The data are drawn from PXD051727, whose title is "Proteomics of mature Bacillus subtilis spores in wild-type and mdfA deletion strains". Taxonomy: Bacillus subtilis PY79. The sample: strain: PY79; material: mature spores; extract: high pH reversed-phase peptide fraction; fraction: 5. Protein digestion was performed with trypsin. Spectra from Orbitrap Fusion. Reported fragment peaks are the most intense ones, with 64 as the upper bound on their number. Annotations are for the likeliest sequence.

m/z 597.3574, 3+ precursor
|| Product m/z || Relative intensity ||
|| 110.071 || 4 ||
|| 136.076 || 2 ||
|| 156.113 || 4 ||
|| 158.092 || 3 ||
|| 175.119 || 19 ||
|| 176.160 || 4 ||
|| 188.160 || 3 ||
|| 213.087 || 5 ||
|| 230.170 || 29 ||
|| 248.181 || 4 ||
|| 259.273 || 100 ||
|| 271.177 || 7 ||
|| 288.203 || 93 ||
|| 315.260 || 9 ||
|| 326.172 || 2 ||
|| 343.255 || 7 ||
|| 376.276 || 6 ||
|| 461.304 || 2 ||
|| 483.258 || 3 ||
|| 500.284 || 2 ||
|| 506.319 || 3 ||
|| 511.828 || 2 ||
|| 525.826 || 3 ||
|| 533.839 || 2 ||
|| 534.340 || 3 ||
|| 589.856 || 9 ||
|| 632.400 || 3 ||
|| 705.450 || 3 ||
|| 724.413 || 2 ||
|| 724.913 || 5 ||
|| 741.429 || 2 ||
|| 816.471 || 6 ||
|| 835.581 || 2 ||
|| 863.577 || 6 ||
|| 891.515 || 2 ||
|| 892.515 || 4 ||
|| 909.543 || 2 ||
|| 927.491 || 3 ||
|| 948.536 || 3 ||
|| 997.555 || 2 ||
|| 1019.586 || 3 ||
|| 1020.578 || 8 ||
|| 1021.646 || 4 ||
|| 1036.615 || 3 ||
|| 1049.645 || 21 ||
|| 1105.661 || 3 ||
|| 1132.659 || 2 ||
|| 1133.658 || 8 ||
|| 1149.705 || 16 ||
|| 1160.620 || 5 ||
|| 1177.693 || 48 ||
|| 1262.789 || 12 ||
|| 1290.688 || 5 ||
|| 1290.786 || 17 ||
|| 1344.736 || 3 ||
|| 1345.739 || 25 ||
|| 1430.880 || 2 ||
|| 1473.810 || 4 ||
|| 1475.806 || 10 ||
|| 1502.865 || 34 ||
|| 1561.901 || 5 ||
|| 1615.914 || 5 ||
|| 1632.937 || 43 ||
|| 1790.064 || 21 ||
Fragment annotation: 175.119 [y1] | 288.203 [y2] | 500.284 [y4] | 741.429 [y6] | 927.491 [y8] | 724.413 [y10++] | 343.255 [b1] | 506.319 [b2] | 863.577 [b3] | 1049.645 [b5] | 1177.693 [b6] | 1290.786 [b7] | 1502.865 [b9] | 158.092 [y1-NH3] | 271.177 [y2-NH3] | 483.258 [y4-NH3] | 315.260 [a1] | 835.581 [a3] | 1021.646 [a5] | 1149.705 [a6] | 1262.789 [a7] | 1790.064 [precursor] | 213.087 [int(PD)] | 326.172 [int(LPD)] | 136.076 [Y immonium] | 230.170 [tag ion]
ID: (tmt)-IYK(tmt)GEQLPDLR
Chance of being right: 99%
Other contenders: nothing close
Modified residues: a TMT 6/10/11-plex tag on the N-terminus and a TMT 6/10/11-plex tag on K3 | Formula: C76[13C]8H138N18[15N]2O22 | Calculated monoisotopic mass: 1789.0504 Da | Cleavages seen: 8 of 10 | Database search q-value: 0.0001 | From protein: Surfactin synthase subunit 1 (srfAA, P27206) | Protein's organism: Bacillus subtilis | Order not fixed by the main ion series: G4-E5, P8-D9